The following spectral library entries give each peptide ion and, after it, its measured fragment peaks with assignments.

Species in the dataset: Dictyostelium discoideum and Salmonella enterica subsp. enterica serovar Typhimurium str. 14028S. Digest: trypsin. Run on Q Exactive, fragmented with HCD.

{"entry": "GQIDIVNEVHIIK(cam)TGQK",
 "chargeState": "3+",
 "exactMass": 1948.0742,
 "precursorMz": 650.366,
 "peak_mz": [186.0865,169.0600,825.9595,711.9051,882.5008,981.5756,662.3682,731.4355,129.0653,768.4479,844.5252,229.1172,120.0804,201.1225,129.1020,186.1214,343.1590,254.1496,433.2399,147.1121,982.5966,618.3551,891.4117,197.1273,342.2003,491.2911,267.1141,141.0649,152.0331,1323.7137,1086.5542,826.9529,130.0856,920.4716,244.0907,299.1692,571.2673,543.7839,214.1178,110.0710],
 "ab": [100,43,38,28,28,25,20,18,14,14,14,14,11,10,10,10,10,9,9,9,9,8,8,8,8,8,8,8,7,7,7,7,6,6,6,6,6,6,6,6],
 "annotation": ["b2","b2-NH3","y14^2+","y12^2+","y15^2+","y8","y11^2+","y6","","y13^2+","y7","int. ID","","int. ID-CO","y1-H2O","int. VN-CO","int. VNE","","y4","y1","","y5","","","int. IDI","y8^2+","","","","y11","","","y1-NH3","","int. NE","b3","","","int. VN","H immonium"]}
Est. probability: 0.90

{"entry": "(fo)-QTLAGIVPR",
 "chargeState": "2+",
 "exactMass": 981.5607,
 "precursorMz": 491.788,
 "peak_mz": [612.3814,541.3440,258.1075,240.0967,371.1904,272.1712,353.1811,725.4639,178.0857,325.1856,255.1443,371.2397,120.0805,119.0491,175.1184,136.0750,230.1126,143.1173,420.9940,499.2481,187.1435,184.1323,235.1076,404.1391,123.1176,221.1289,442.2285,129.1023,284.0831,157.0603,250.1547,130.0864,212.1024,178.0518,110.0709,484.3236,587.3414,391.7263,311.1374,529.8235],
 "ab": [100,89,55,41,25,24,22,22,19,18,17,16,16,16,15,14,13,12,6,6,5,5,5,5,5,5,4,4,4,4,4,4,4,4,4,4,4,4,3,3],
 "annotation": ["y6","y5","b2","b2-H2O","b3","y2","b3-H2O","y7","","","y2-NH3","y3","","","y1","","a2","","","b5","","","","","","","b4","","","b1","","","","","","y4","","","",""]}
Est. probability: 0.90

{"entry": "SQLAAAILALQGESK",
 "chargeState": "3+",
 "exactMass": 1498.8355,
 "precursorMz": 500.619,
 "peak_mz": [732.3823,661.3472,420.2062,542.2901,216.0965,531.2376,234.1433,845.4681,157.1324,548.2639,655.3723,185.1273,524.2807,129.0539,327.2002,105.0653,530.2533,256.1633,111.0437,129.1015,120.0803,525.2673,471.2540,329.1806,242.1477,453.2433,173.1268,181.0600,147.1118,440.2833,400.2188,136.0748,214.1169,147.0647,299.2053,507.2528,497.2675,101.0705,101.0593,438.2318],
 "ab": [100,80,67,67,55,49,49,44,42,41,41,41,33,29,26,24,23,22,22,21,21,21,20,20,20,18,16,16,16,15,15,15,13,13,13,12,12,12,11,11],
 "annotation": ["y7","y6","y4","b6","b2","y5-NH3","y2","y8","int. LA-CO","y5","b7","int. LA","b6-H2O","","int. LAAA","","y5-H2O","int. LAA","","y1-H2O","","b6-NH3","b5","b3","int. QL","b5-H2O","","","y1","","b4","","int. AAA","","","","","Q immonium","",""]}
Est. probability: 0.99